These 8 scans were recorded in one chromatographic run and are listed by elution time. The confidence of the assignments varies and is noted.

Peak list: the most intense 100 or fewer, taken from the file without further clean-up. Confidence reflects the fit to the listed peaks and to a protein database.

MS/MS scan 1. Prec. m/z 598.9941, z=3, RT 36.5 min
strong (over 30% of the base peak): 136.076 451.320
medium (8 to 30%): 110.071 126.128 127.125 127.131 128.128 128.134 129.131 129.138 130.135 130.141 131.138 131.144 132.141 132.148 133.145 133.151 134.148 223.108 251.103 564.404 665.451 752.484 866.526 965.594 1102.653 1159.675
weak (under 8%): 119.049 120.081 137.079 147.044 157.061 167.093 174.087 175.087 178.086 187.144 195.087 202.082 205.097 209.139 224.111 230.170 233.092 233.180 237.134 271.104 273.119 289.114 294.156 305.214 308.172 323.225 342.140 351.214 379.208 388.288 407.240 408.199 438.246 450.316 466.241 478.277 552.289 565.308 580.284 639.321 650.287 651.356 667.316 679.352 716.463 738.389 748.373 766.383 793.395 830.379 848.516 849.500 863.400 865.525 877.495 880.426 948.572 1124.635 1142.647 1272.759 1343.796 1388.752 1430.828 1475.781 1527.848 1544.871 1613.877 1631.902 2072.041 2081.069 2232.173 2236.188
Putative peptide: YSNSALGHVNSTIK(tmtpro) (0.99)
Chemical formula: C72[13C]7H128N20[15N]2O25; Error: +0.5 ppm; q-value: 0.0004
Interpreted peaks:
136.08: Imm-Y
451.32: y1
866.53: y5
132.15: tag reporter
128.13: tag reporter
129.13: tag reporter
126.13: tag reporter
131.14: tag reporter
223.11: a2
127.13: tag reporter
564.40: y2
127.13: tag reporter
129.14: tag reporter
132.14: tag reporter
110.07: Imm-H
130.14: tag reporter
130.14: tag reporter
131.14: tag reporter
965.59: y6
128.13: tag reporter
134.15: tag reporter
133.15: tag reporter
752.48: y4
133.15: tag reporter
665.45: y3
1102.65: y7
1159.68: y8
251.10: b2
195.09: GH internal
202.08: SN internal
1631.90: y13
308.17: LGH internal
1544.87: y12
294.16: GHV internal
1343.80: y10
1430.83: y11
1272.76: y9
137.08: Imm-Y M+1
849.50: y5-NH3
237.13: HV internal
305.21: tag ion
167.09: GH-CO internal
1142.65: y8-NH3
1527.85: y12-NH3
271.10: SNS-H2O internal
379.21: ALGH internal
408.20: GHVN internal
209.14: HV-CO internal
273.12: NSA internal
174.09: SN-CO internal
233.09: b2-H2O
848.52: y5-H2O
289.11: SNS internal
407.24: LGHV internal
830.38: b8
948.57: y6-NH3
224.11: a2 M+1

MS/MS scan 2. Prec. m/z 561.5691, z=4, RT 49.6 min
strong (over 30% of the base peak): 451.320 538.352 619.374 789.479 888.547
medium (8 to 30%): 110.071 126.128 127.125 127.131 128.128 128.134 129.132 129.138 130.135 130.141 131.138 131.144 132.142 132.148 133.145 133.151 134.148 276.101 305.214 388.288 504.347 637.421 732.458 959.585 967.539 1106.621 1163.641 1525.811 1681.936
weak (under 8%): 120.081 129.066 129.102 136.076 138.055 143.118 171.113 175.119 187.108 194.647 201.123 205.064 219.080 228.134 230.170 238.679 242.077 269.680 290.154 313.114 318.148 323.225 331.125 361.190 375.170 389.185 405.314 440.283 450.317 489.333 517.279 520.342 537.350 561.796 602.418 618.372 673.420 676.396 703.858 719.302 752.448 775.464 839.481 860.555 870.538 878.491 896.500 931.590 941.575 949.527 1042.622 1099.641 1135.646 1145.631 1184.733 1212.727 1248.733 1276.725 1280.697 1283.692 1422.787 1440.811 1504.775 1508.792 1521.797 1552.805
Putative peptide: K(tmtpro)ADIGVAM(ox)GIAGSDVSK(tmtpro) (0.99)
Chemical formula: C84[13C]14H169N21[15N]4O31S; Error: -0.7 ppm; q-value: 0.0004
Interpreted peaks:
538.35: y2
619.37: b3
451.32: y1
789.48: b5
888.55: b6
129.13: tag reporter
131.14: tag reporter
127.13: tag reporter
959.59: b7
127.13: tag reporter
126.13: tag reporter
132.15: tag reporter
130.14: tag reporter
129.14: tag reporter
131.14: tag reporter
128.13: tag reporter
128.13: tag reporter
132.14: tag reporter
1163.64: b9
130.14: tag reporter
305.21: tag ion
134.15: tag reporter
732.46: b4
133.15: tag reporter
504.35: b2
637.42: y3
1106.62: b8
967.54: y7
133.15: tag reporter
276.10: AM(ox)G internal
896.50: y6
860.56: a6
219.08: AM(ox) internal
187.11: VS internal
318.15: VAM(ox) internal
331.13: AGSD internal
269.68: y2²⁺
752.45: y4
1145.63: b9-H2O
389.19: AM(ox)GI internal
205.06: M(ox)G internal
520.34: y2-H2O
1099.64: b9-CH4SO
839.48: y5
143.12: IG-CO internal
405.31: a1
1276.73: b10
171.11: IG internal
375.17: GVAM(ox) internal
941.58: b7-H2O
129.07: AG internal
931.59: a7
1212.73: b10-CH4SO
949.53: y7-H2O
1042.62: b8-CH4SO
228.13: GVA internal
870.54: b6-H2O
878.49: y6-H2O
1248.73: a10
1135.65: a9

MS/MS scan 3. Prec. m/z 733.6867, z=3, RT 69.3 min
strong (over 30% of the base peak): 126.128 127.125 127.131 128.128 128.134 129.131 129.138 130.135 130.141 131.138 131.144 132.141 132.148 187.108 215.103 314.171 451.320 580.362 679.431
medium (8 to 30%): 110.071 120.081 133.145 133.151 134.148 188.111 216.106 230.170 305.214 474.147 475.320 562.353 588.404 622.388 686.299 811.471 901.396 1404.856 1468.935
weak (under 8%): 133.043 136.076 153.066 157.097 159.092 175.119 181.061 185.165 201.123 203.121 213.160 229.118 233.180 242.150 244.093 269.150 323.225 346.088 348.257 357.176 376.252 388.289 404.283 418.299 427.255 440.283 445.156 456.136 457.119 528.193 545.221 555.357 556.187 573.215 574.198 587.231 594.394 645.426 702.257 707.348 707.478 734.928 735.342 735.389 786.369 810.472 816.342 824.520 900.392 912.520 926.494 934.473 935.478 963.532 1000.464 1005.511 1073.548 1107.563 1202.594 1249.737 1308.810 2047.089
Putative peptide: DVVIQDDDVEC(cam)TMVEK(tmtpro) (0.99)
Chemical formula: C85[13C]7H152N20[15N]2O35S2; Error: -1.1 ppm; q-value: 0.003
Interpreted peaks:
580.36: y2
451.32: y1
679.43: y3
314.17: b3
215.10: b2
131.14: tag reporter
128.13: tag reporter
132.15: tag reporter
129.13: tag reporter
187.11: a2
126.13: tag reporter
127.13: tag reporter
128.13: tag reporter
127.13: tag reporter
129.14: tag reporter
131.14: tag reporter
130.14: tag reporter
130.14: tag reporter
132.14: tag reporter
134.15: tag reporter
133.15: tag reporter
133.15: tag reporter
562.35: y2-H2O
305.21: tag ion
216.11: b2 M+1
474.15: QDDD internal
188.11: a2 M+1
133.04: Imm-C(cam)
427.26: b4
346.09: DDD internal
445.16: DDDV internal
810.47: y4
185.17: VI-CO internal
357.18: IQD internal
229.12: VE internal
242.15: IQ internal
213.16: VI internal
900.39: b8
201.12: VE-CO internal
244.09: QD internal
440.28: VVIQ internal

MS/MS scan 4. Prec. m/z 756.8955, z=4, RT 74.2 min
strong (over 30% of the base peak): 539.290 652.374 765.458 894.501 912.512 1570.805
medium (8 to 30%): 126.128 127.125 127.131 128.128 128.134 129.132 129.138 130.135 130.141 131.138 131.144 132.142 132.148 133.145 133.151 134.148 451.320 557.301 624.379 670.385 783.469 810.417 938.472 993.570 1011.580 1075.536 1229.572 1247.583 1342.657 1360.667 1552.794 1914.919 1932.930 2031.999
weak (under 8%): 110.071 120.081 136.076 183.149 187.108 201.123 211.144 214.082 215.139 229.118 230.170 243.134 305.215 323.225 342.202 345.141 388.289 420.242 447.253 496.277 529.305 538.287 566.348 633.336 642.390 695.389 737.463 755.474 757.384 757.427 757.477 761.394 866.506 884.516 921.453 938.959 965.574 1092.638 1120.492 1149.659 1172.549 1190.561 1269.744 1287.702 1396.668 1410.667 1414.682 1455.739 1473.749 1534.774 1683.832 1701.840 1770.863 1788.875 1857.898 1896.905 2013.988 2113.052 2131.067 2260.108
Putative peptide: not identified

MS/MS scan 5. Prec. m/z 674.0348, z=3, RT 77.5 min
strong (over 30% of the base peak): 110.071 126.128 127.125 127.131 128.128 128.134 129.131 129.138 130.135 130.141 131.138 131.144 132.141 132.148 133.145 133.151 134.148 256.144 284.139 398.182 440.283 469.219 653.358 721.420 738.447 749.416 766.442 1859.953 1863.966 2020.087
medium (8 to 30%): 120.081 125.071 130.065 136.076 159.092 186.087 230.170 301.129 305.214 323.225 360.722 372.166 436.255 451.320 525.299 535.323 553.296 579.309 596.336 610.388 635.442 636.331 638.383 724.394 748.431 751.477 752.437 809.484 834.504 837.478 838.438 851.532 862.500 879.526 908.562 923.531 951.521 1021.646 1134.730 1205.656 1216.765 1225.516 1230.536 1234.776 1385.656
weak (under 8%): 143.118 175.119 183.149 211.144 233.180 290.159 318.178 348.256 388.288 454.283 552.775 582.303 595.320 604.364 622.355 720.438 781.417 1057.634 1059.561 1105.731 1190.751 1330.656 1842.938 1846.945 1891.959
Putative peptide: (tmtpro)-MVSPIESAEDLAK(tmtpro) plus a sodium ion in place of a proton (+21.982 Da), site not determined (0.40); alternatively something unlisted (0.60)
Interpreted peaks:
126.13: tag reporter
128.13: tag reporter
131.14: tag reporter
129.14: tag reporter
127.13: tag reporter
128.13: tag reporter
127.13: tag reporter
130.14: tag reporter
130.14: tag reporter
129.13: tag reporter
131.14: tag reporter
132.14: tag reporter
132.15: tag reporter
133.15: tag reporter
134.15: tag reporter
133.15: tag reporter
2020.09: parent
1385.66: b10
451.32: y1
305.21: tag ion
436.26: b1
535.32: b2
635.44: y3
622.36: b3

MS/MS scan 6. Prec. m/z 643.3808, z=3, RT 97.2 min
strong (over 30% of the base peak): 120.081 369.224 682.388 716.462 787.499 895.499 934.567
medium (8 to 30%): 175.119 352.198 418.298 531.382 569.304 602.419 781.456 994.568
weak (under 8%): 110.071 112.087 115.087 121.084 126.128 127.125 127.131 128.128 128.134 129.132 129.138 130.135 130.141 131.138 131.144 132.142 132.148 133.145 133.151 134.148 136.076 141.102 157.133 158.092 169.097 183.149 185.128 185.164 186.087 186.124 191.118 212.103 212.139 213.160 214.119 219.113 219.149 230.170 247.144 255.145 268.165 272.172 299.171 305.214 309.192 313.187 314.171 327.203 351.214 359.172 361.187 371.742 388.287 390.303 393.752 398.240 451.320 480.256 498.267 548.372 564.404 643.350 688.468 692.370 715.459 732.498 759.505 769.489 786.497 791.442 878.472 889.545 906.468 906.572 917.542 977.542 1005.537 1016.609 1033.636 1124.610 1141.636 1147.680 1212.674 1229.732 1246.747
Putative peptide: (tmtpro)-LLANAFVNVLAEPPR (0.99)
Chemical formula: C83[13C]7H147N21[15N]2O23; Error: -0.5 ppm; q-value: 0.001
Interpreted peaks:
787.50: b5
716.46: b4
120.08: Imm-F
682.39: y6
369.22: y3
895.50: y8
934.57: b6
602.42: b3
569.30: y5
531.38: b2
994.57: y9
352.20: y3-NH3
781.46: y7
418.30: b1
175.12: y1
1033.64: b7
214.12: VN internal
1246.75: b9
498.27: y4
186.09: AN internal
186.12: VN-CO internal
1147.68: b8
1141.64: y10
759.51: a5
906.57: a6
255.15: y2-NH3
121.08: Imm-F M+1
878.47: y8-NH3
128.13: tag reporter
219.15: FV-CO internal
129.14: tag reporter
351.21: y3-H2O
917.54: b6-NH3
977.54: y9-NH3
327.20: NVL internal
128.13: tag reporter
130.14: tag reporter
127.13: tag reporter
127.13: tag reporter
132.15: tag reporter
361.19: FVN internal
134.15: tag reporter
133.15: tag reporter
131.14: tag reporter
390.30: a1
305.21: tag ion
126.13: tag reporter
133.15: tag reporter
272.17: y2
129.13: tag reporter
131.14: tag reporter
132.14: tag reporter
130.14: tag reporter
247.14: FV internal
688.47: a4
313.19: VNV internal
158.09: y1-NH3
185.13: LA internal
299.17: LAN internal
1124.61: y10-NH3
769.49: b5-H2O
480.26: y4-H2O
1016.61: b7-NH3
191.12: AF-CO internal
157.13: LA-CO internal
185.16: VL-CO internal
219.11: AF internal
213.16: VL internal
398.24: NVLA internal
112.09: Imm-R-NH3
314.17: LAE internal
1212.67: y11

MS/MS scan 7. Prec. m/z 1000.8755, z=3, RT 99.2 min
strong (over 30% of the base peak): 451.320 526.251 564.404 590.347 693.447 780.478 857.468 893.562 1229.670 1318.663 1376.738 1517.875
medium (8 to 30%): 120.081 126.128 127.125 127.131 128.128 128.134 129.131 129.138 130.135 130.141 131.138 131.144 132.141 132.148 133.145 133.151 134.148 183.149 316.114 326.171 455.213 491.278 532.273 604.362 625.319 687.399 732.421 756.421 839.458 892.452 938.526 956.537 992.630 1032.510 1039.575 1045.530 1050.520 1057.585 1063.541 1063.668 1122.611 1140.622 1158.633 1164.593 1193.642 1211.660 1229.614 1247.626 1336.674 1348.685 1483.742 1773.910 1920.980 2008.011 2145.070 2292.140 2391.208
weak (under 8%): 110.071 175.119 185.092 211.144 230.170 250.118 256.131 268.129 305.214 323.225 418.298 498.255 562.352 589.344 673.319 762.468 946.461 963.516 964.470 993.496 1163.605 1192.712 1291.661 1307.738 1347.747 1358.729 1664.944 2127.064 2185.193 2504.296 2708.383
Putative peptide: (tmtpro)-GEVP(ox)C(cam)TVTTAFPLDEAVLSELK(tmtpro) (0.55); alternatively something unlisted (0.45)
Interpreted peaks:
590.35: b3
780.48: y4
451.32: y1
893.56: y5
564.40: y2
1517.88: y11
1318.66: b10-H2O
526.25: PLDEA internal
693.45: y3
127.13: tag reporter
126.13: tag reporter
326.17: PLD internal
131.14: tag reporter
130.14: tag reporter
1483.74: b11
131.14: tag reporter
455.21: PLDE internal
129.13: tag reporter
133.15: tag reporter
127.13: tag reporter
132.14: tag reporter
132.15: tag reporter
134.15: tag reporter
1045.53: b7-H2O
128.13: tag reporter
992.63: y6
133.15: tag reporter
130.14: tag reporter
625.32: PLDEAV internal
491.28: b2
1336.67: b10
1247.63: b9-H2O
128.13: tag reporter
129.14: tag reporter
1164.59: b8
120.08: Imm-F
1063.67: y7
1063.54: b7
183.15: PL-CO internal
316.11: DEA internal
964.47: b6
562.35: a3
1192.71: y8
305.21: tag ion
1664.94: y12
211.14: PL internal
1307.74: y9
762.47: y4-H2O
946.46: b6-H2O

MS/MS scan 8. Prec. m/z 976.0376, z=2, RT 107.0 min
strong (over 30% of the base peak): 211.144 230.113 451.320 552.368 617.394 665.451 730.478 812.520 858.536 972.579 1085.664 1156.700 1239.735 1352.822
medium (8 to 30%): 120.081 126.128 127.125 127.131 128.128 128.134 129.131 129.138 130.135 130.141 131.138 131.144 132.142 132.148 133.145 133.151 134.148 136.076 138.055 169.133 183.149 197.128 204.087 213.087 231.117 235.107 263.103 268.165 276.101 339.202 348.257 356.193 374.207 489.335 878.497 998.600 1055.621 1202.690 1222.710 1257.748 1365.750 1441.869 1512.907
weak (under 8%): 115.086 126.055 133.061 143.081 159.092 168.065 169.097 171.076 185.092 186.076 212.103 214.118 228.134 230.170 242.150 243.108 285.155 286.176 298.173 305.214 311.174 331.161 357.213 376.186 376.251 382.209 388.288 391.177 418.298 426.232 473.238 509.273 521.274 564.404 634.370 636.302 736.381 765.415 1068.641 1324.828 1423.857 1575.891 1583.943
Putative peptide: DFLPLYFGWFLTK(tmtpro) (0.99)
Chemical formula: C94[13C]7H140N16[15N]2O21; Error: -0.5 ppm; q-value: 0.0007
Interpreted peaks:
451.32: y1
812.52: y4
552.37: y2
665.45: y3
132.15: tag reporter
1055.62: y6
129.14: tag reporter
131.14: tag reporter
128.13: tag reporter
127.13: tag reporter
1202.69: y7
128.13: tag reporter
235.11: a2
129.13: tag reporter
130.14: tag reporter
263.10: b2
127.13: tag reporter
131.14: tag reporter
126.13: tag reporter
374.21: PLY internal
132.14: tag reporter
133.15: tag reporter
133.15: tag reporter
120.08: Imm-F
130.14: tag reporter
134.15: tag reporter
998.60: y5
136.08: Imm-Y
1365.75: y8
473.24: b4
305.21: tag ion
159.09: Imm-W
376.19: b3
1575.89: y10
521.27: PLYF internal
391.18: FGW internal

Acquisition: Sample from Rattus norvegicus. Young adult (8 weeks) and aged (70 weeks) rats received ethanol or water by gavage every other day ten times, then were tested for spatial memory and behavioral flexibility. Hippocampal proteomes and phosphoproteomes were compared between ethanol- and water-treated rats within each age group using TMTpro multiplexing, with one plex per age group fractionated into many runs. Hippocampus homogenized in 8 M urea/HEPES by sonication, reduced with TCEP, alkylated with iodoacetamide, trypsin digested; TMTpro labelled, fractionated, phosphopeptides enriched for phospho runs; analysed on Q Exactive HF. Experimental condition: material: hippocampus; time: young adult (8 weeks old at start); tmt mix: ethanol gavage and water gavage rats; fraction: 23. The proteins underwent trypsin digestion. The spectra were recorded on Q Exactive HF.